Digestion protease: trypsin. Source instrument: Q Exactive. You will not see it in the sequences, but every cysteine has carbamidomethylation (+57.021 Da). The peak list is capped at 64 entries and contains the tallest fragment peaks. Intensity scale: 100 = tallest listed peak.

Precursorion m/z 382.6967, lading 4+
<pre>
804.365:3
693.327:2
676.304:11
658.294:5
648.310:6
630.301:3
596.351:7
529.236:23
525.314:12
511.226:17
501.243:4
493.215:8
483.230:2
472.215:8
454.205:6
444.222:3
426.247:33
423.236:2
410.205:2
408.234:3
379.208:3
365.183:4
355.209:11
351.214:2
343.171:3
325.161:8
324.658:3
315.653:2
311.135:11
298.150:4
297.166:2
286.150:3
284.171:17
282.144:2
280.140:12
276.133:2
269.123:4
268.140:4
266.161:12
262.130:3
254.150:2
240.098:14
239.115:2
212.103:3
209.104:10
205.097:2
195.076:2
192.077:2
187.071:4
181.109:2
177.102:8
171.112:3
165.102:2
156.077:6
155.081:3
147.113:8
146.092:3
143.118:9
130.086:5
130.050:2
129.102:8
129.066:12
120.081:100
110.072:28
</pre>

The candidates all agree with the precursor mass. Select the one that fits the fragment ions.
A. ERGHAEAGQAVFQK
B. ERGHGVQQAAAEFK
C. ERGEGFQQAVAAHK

Answer: C (ERGEGFQQAVAAHK). Matched b and y ions per candidate: 4 for A, 4 for B and 12 for C.

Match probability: 99%
Explained peaks: 110.072 -> immonium H; 120.081 -> immonium F; 129.102 -> y1-18; 130.086 -> y1-17; 143.118 -> int AV-28; 147.113 -> y1; 171.112 -> int AV; 177.102 -> int GF-28; 181.109 -> int AH-28; 187.071 -> int GE; 205.097 -> int GF; 209.104 -> int AH; 266.161 -> y2-18; 268.140 -> b2-18; 269.123 -> b2-17; 276.133 -> int FQ; 280.140 -> int AAH; 284.171 -> y2; 286.150 -> b2; 325.161 -> b3-18; 343.171 -> b3; 355.209 -> y3; 379.208 -> int VAAH; 408.234 -> y4-18; 426.247 -> y4; 444.222 -> a4; 454.205 -> b4-18; 472.215 -> b4; 501.243 -> a5; 511.226 -> b5-18; 525.314 -> y5; 529.236 -> b5; 596.351 -> y6; 648.310 -> a6; 658.294 -> b6-18; 676.304 -> b6; 804.365 -> b7